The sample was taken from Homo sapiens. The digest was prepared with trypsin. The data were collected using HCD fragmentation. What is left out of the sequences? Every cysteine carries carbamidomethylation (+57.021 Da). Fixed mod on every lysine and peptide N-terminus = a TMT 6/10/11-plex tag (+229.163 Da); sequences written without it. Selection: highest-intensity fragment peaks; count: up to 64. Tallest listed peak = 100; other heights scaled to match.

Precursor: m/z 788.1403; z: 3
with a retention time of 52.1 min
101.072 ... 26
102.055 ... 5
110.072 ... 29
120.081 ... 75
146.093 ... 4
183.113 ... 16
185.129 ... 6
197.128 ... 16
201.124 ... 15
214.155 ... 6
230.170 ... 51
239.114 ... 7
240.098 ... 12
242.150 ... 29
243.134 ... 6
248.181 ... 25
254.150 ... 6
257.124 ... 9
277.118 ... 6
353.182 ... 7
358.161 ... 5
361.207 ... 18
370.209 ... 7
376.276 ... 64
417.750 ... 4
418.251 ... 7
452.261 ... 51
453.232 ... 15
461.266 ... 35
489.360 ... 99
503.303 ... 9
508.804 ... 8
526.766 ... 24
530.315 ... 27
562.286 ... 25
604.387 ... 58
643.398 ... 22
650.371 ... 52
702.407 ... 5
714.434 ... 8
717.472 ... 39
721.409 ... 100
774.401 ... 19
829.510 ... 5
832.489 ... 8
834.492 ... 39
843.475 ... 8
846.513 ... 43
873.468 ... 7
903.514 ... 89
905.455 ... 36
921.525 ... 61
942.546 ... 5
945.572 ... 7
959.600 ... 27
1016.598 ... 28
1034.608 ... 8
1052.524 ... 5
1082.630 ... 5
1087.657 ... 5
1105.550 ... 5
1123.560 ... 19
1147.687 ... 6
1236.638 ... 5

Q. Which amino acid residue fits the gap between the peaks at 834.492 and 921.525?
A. Measured gap 87.033 versus residue mass 87.032: a match to serine (S).

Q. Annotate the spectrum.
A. 376.28 = y1, 489.36 = y2, 604.39 = y3, 717.47 = y4, 846.51 = y5, 959.60 = y6, 1087.66 = y7, 1016.60 = y16++, 503.30 = b3, 650.37 = b4, 721.41 = b5, 834.49 = b6, 921.53 = b7, 1034.61 = b8, 1147.69 = b9, 903.51 = b7-H2O, 183.11 = IS-H2O internal, 185.13 = AI internal, 201.12 = IS internal, 214.16 = LQ-CO internal, 242.15 = LQ internal, 243.13 = IE internal, 257.12 = QQ internal, 358.16 = ELD internal, 370.21 = LQQ internal, 101.07 = immonium Q, 102.06 = immonium E, 120.08 = immonium F, 230.17 = intact tag

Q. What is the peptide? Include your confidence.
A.
  TATFAISILQQIELDLK, probability 0.99

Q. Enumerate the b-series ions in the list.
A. b3, b4, b5, b6, b7, b8 and b9.